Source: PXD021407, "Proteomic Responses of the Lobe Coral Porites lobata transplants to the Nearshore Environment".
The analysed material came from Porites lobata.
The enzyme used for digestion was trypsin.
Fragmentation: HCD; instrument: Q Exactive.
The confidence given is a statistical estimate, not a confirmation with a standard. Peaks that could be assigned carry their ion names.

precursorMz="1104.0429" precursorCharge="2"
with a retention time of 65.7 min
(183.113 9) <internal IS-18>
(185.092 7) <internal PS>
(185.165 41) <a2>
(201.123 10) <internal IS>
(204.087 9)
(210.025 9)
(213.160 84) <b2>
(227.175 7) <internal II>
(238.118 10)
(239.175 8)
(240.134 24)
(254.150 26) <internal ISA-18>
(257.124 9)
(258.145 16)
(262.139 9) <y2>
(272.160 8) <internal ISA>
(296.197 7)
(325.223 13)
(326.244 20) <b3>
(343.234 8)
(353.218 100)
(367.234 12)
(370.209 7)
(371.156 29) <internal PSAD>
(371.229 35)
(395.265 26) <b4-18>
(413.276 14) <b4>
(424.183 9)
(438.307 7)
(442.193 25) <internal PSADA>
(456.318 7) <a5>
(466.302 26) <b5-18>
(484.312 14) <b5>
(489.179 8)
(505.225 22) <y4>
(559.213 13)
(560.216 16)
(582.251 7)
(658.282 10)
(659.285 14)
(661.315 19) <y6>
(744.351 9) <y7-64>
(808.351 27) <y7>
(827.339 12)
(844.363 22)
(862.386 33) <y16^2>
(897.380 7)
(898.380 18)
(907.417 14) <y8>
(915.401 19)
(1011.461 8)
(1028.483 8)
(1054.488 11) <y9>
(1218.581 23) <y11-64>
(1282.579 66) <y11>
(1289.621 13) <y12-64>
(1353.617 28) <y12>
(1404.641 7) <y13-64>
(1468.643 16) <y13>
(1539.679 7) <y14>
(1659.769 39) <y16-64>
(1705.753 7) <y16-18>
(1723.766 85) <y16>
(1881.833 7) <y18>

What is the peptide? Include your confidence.
VIISAPSADAPMFVM[+15.9949]GVNEDK (0.99)

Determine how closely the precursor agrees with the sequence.
Calculated m/z 1104.0398 implies an error of +2.8 ppm.

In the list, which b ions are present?
b2, b3, b4 and b5.